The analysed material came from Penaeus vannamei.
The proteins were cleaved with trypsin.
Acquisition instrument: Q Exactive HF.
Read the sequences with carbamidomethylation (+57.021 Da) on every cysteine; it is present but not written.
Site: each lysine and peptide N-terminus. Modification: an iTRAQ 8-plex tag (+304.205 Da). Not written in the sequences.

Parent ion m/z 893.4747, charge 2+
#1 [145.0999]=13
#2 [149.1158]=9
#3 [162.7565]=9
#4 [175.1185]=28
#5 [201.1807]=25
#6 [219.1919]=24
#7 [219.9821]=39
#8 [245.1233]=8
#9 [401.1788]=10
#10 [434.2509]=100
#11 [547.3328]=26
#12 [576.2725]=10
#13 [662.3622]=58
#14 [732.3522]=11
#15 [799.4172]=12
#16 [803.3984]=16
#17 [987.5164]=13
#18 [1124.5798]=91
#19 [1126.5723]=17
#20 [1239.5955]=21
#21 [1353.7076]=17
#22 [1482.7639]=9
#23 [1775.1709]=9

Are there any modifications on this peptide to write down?
Yep: deamidation on N3.

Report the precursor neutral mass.
With 1.00728 as the proton mass, (m/z − 1.00728) × 2 = 1784.935 Da.

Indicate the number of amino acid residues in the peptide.
Its length is 14 residues.

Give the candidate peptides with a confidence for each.
EIN(+0.98)HAIAGVGTNER, 0.99

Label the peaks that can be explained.
y1 at 175.1185 | y5 at 576.2725 | y7 at 732.3522 | y8 at 803.3984 | y10 at 987.5164 | y11 at 1124.5798 | y12 at 1239.5955 | b1 at 434.2509 | b2 at 547.3328 | b3 at 662.3622 | b4 at 799.4172 | b12 at 1482.7639 | y3-NH3 at 401.1788